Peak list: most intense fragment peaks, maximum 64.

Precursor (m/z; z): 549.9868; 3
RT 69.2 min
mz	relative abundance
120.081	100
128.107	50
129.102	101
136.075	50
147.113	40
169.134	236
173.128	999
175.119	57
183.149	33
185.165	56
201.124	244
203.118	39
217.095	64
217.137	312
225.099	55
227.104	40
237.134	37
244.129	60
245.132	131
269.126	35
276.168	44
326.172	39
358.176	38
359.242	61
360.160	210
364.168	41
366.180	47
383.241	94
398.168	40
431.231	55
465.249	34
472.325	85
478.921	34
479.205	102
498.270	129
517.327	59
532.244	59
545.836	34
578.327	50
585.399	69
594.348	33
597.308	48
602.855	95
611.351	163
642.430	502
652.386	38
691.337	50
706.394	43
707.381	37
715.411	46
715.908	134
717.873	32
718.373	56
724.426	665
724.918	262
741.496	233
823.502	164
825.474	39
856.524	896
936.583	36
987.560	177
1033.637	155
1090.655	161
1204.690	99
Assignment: TVSGVNGPLVILDHVK - almost certain
Intensity explained: 45%
Bonds covered: 12 of 15
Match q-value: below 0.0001
Source protein: V-type proton ATPase subunit B, brain isoform (ATP6V1B2, P21281)
Organism: Homo sapiens
Neutral mass: 1646.939 Da
Ions assigned: 147.113 -> y1, 383.241 -> y3, 498.270 -> y4, 611.351 -> y5, 724.426 -> y6, 823.502 -> y7, 936.583 -> y8, 1033.637 -> y9, 517.327 -> y9++, 1090.655 -> y10, 545.836 -> y10++, 1204.690 -> y11, 602.855 -> y11++, 652.386 -> y12++, 201.124 -> b2, 129.102 -> y1-H2O, 594.348 -> y11-NH3++, 715.411 -> y14-H2O++, 715.908 -> y14-NH3++, 597.308 -> b7-H2O, 173.128 -> a2, 237.134 -> internal HV, 244.129 -> internal VSG, 269.126 -> internal NGP

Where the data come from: Material from Homo sapiens was analysed. The digestion used trypsin. Acquisition: HCD on Orbitrap Eclipse.